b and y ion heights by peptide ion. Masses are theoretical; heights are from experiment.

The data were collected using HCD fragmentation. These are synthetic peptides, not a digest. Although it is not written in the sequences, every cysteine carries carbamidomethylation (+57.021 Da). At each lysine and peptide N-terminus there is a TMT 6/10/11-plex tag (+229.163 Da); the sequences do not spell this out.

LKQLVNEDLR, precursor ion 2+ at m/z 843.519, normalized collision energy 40
175.12(3701) (y1)
288.20(10000) (y2)
343.25(700) (b1)
403.23(600) (y3)
520.87(600) (b5++)
577.89(500) (b6++)
646.32(200) (y5)
699.92(1500) (b8++)
745.38(400) (y6)
828.57(1500) (b3)
941.65(1200) (b4)
986.53(500) (y8)
1040.72(400) (b5)
1154.77(300) (b6)
1283.81(400) (b7)
1343.78(400) (y9)
1398.84(1400) (b8)

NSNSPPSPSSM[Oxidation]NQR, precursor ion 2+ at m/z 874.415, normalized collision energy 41
175.12(3501) (y1)
303.18(1000) (y2)
344.21(5400) (b1)
417.22(1600) (y3)
431.25(3701) (b2)
545.29(8301) (b3)
632.32(10000) (b4)
651.29(200) (y5)
729.37(600) (b5)
826.43(200) (b6)
835.37(500) (y7)
913.46(2900) (b7)
1019.46(500) (y9)
1097.54(600) (b9)
1116.51(500) (y10)
1184.57(300) (b10)

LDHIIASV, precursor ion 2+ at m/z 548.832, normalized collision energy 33
118.09(300) (y1)
205.12(1500) (y2)
276.16(400) (y3)
343.25(300) (b1)
354.72(7998) (b4++)
389.24(200) (y4)
411.26(3999) (b5++)
446.78(2600) (b6++)
458.28(1200) (b2)
490.29(700) (b7++)
595.34(10000) (b3)
639.38(200) (y6)
708.42(3301) (b4)
821.51(900) (b5)
892.55(300) (b6)

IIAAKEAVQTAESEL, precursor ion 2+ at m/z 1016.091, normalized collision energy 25
261.14(100) (y2)
343.25(2700) (b1)
348.18(400) (y3)
456.34(1801) (b2)
477.22(400) (y4)
527.38(1200) (b3)
548.26(300) (y5)
578.38(1000) (b7++)
598.41(700) (b4)
627.91(2500) (b8++)
649.30(800) (y6)
691.94(3601) (b9++)
742.47(4299) (b10++)
777.36(1300) (y7)
777.98(3899) (b11++)
842.51(10000) (b12++)
876.43(300) (y8)
886.02(4399) (b13++)
947.47(100) (y9)
950.54(8599) (b14++)
955.67(600) (b5)
1084.71(700) (b6)
1155.75(700) (b7)
1254.82(1500) (b8)
1382.88(600) (b9)
1433.77(200) (y11)
1483.92(200) (b10)
1504.81(200) (y12)
1554.96(100) (b11)
1575.84(300) (y13)
1688.93(200) (y14)

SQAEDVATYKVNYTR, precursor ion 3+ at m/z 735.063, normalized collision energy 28
175.12(4614) (y1)
317.20(1538) (b1)
445.26(2307) (b2)
516.30(1538) (b3)
553.27(769) (y4)
586.83(769) (y7++)
637.36(1538) (y8++)
645.34(1538) (b4)
652.34(769) (y5)
672.88(769) (y9++)
722.41(6924) (y10++)
760.37(10000) (b5)
776.42(2307) (b10++)
779.92(769) (y11++)
825.96(1538) (b11++)
859.44(2307) (b6)
879.96(769) (y13++)
882.98(2307) (b12++)
930.47(1538) (b7)
943.99(769) (y14++)
1009.60(769) (y6)
1015.04(3076) (b14++)
1031.52(769) (b8)
1172.66(1538) (y7)
1273.71(1538) (y8)
1344.75(1538) (y9)